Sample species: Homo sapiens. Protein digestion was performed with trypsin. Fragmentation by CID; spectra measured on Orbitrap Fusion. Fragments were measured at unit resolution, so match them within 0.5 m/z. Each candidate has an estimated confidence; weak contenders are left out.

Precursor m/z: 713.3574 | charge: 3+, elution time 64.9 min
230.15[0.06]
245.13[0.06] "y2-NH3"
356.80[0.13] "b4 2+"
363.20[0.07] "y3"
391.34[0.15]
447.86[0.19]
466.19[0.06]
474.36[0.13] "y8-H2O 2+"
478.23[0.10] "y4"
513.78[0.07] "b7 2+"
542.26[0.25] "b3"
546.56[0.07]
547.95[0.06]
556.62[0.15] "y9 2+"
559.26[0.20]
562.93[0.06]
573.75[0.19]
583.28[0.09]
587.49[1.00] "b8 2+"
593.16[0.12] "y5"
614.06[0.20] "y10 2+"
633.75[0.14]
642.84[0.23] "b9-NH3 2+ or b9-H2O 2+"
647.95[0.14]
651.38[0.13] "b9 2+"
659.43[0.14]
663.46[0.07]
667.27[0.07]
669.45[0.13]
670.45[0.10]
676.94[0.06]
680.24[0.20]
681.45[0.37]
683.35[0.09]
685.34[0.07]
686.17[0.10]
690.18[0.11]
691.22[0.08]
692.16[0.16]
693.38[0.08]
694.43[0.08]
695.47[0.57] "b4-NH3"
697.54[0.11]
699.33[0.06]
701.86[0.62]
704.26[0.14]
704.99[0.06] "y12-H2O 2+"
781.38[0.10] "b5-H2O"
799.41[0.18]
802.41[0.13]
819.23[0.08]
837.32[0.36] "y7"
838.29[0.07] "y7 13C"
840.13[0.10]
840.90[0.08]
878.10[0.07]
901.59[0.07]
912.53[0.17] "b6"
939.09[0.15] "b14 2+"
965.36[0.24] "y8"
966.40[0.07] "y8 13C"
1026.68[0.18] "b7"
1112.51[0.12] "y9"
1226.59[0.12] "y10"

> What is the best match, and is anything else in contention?
(+229.16)-QAIK(+42.01)SLNFQEDDDTSR - 99%

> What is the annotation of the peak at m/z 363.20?
The peak at m/z 363.20 comes from y3, that is, the last 3 residues (TSR), charge 1+.

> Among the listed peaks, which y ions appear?
y3, y4, y5, y7, y8, y9 and y10.

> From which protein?
Phosphorylated adapter RNA export protein (PHAX, Q9H814), residues 336 to 351.